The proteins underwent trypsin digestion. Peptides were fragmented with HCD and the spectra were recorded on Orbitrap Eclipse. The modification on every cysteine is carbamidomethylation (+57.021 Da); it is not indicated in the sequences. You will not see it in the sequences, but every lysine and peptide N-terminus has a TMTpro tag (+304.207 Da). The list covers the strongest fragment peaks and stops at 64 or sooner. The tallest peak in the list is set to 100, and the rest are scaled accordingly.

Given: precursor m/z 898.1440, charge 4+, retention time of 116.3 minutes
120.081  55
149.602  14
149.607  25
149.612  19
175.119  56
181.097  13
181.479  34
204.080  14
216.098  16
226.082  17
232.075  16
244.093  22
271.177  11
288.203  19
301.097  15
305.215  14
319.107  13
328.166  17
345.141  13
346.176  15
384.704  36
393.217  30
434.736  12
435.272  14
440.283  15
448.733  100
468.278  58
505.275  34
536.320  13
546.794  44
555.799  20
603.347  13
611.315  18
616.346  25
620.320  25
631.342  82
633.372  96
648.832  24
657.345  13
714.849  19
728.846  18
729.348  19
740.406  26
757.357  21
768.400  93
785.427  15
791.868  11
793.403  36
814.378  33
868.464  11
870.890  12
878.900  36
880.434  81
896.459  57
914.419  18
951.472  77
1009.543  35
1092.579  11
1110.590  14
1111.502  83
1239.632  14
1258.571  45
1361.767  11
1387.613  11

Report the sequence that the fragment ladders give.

The precursor at m/z 898.1440, charge 4+, has a neutral mass of 3588.547 Da.

Beginning at water plus a proton (19.018), read the y ions from the C-terminus:
y1 175.119: +156.101 = R
y2 288.203: +113.084 = L/I
y3 435.272: +147.069 = F
y4 536.320: +101.048 = T
y5 633.372: +97.052 = P
y6 793.403: +160.031 = C(+57.02)
y7 880.434: +87.031 = S
y8 951.472: +71.038 = A
y9 1111.502: +160.030 = C(+57.02)
y10 1258.571: +147.069 = F
y11 1387.613: +129.042 = E
Difference between MH+ and the last y ion: 2201.94 = a stretch that the mass alone does not identify

b fragments, read from the N-terminus, starting with one proton (1.007):
b1 468.278: +467.271 = Y with the terminal +304.21
b2 631.342: +163.064 = Y
b3 768.400: +137.058 = H
b4 896.459: +128.059 = Q
b5 1009.543: +113.084 = L/I
b6 1110.590: +101.047 = T
b7 1239.632: +129.042 = E

Joining the ladders at b 1239.632 and y 1387.613: 963.32 = a stretch that the mass alone does not identify

The steps fix YYHQLTE<963.32>EFCASCPTFLR, where a mass stands for residues that they leave open. Any L could be I.

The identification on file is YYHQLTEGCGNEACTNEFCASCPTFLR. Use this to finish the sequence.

GC(cam)GNEAC(cam)TN accounts for the 963.32 gap (calc. 963.317).
Calculated mass 3588.549 Da; observed 3588.547 Da.

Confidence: 0.99
Annotated peaks:
immonium F: 120.081
y1: 175.119
AC-28 internal: 204.080
TN internal: 216.098
NE-18 internal: 226.082
AC internal: 232.075
NE internal: 244.093
y2-17: 271.177
y2: 288.203
CAS-18 internal: 301.097
tag ion: 305.215
CAS internal: 319.107
PTF-18 internal: 328.166
TNE internal: 345.141
PTF internal: 346.176
b3^2: 384.704
y3: 435.272
a1: 440.283
b4^2: 448.733
b1: 468.278
b5^2: 505.275
y4: 536.320
b6-18^2: 546.794
b6^2: 555.799
a2: 603.347
b7-18^2: 611.315
y5-17: 616.346
b7^2: 620.320
b2: 631.342
y5: 633.372
b8^2: 648.832
b9^2: 728.846
b9^2 M+1: 729.348
a3: 740.406
b10^2: 757.357
b3: 768.400
y6: 793.403
b11^2: 814.378
a4: 868.464
b12^2: 878.900
y7: 880.434
b4: 896.459
b13^2: 914.419
y8: 951.472
b5: 1009.543
b6-18: 1092.579
b6: 1110.590
y9: 1111.502
b7: 1239.632
y10: 1258.571
y11: 1387.613